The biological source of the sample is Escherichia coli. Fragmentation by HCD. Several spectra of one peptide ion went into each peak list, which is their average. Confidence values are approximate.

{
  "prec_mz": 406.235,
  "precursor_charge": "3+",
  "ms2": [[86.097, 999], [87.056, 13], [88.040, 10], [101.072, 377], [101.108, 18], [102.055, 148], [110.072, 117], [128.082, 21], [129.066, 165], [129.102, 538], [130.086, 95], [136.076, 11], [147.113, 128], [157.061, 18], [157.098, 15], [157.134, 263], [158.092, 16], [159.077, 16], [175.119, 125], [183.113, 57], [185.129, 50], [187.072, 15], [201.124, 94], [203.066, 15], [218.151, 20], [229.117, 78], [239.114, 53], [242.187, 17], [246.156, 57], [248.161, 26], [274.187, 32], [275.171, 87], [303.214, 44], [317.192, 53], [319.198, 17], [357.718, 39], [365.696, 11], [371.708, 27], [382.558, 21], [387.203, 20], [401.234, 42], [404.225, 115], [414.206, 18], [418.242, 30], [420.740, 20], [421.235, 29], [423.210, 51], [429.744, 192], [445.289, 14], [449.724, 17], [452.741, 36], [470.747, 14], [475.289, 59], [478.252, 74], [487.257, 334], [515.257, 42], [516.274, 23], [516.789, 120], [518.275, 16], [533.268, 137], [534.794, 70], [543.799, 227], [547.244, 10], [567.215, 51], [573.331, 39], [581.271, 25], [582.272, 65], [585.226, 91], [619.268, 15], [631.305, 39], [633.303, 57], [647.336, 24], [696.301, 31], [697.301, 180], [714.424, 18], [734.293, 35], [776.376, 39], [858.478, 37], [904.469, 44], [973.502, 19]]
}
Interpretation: ALKKEGDSIGAK
Conf.: confident, 99%
Theoretical neutral mass: 1215.6823 Da; Explained intensity: 44%; Bonds covered: 9 of 11; Source protein: Chorismate synthase (aroC, P12008); Species: Escherichia coli; Stretches of unproven order: G6-D7, S8-I9
Marked peaks: imm(L/I) (86.097) | y1-H2O+ (129.102) | a2+ (157.134) | imm(E) (102.055) | y1+ (147.113) | y10++ (516.789) | y1-NH3+ (130.086) | y2-NH3+ (201.124) | y3+ (275.171) | y5+ (475.289) | b2+ (185.129) | y9+ (904.469) | y11++ (573.331) | y8+ (776.376) | y9++ (452.741) | b7++ (371.708) | y7+ (647.336) | y11+++ (382.558) | y2+ (218.151) | imm(K) (101.108) | imm(D) (88.040)